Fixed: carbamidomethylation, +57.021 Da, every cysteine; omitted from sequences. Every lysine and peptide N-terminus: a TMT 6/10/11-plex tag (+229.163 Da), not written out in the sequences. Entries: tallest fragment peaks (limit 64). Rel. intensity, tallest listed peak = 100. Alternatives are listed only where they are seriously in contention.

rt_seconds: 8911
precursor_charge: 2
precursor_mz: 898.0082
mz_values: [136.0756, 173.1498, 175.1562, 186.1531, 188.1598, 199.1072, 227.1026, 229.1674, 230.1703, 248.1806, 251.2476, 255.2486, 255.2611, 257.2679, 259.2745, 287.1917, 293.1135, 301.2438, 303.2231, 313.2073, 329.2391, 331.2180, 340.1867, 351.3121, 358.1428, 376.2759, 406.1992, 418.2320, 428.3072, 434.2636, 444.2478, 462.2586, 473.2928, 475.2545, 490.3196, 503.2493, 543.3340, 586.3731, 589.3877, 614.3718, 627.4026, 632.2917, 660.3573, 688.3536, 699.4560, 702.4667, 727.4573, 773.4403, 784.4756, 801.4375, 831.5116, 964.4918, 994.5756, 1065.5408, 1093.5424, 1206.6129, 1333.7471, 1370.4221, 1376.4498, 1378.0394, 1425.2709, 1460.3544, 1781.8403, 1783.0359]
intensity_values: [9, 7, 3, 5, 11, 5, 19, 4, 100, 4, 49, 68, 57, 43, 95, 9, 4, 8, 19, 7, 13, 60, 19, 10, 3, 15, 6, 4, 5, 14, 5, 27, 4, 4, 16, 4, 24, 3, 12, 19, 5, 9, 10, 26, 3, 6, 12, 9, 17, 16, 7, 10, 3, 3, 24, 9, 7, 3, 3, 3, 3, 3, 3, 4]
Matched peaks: y1 +K 376.2759 | y2 +N 490.3196 | y3 +V 589.3877 | y4 +I 702.4667 | y5 +E 831.5116 | y6 +Y 994.5756 | y9 +PEL 1333.7471 | b1 +T 331.2180 | b2 +M 462.2586 | b4 +PE 688.3536 | b5 +L 801.4375 | b6 +Y 964.4918 | b7 +E 1093.5424 | y2-NH3 473.2928 | b2-H2O 444.2478 | a1 303.2231 | a2 434.2636 | a4 660.3573 | a5 773.4403 | a7 1065.5408 | PEL internal 340.1867 | MPE internal 358.1428 | ELY internal 406.1992 | PELY internal 503.2493 | PELYE internal 632.2917 | Y immonium 136.0756 | intact tag 230.1703
Putative peptide: TMPELYEIVNK, probability 80%; or TMPELYELVNK, probability 20%
The sequence fits with Ile and with Leu.

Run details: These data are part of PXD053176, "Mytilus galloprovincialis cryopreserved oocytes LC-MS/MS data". The sample material stems from Mytilus galloprovincialis. The study tests how two cryoprotectants, dimethyl sulfoxide and ethylene glycol, affect Mediterranean mussel oocytes, either alone with flash freezing or followed by monitored slow freezing, against seawater controls. Oocytes from four females were split into five treatments. The 20 samples were TMT-labelled and pooled, so each run holds a mix of conditions. Protease for the digest: trypsin. Acquisition instrument: LTQ Orbitrap Elite.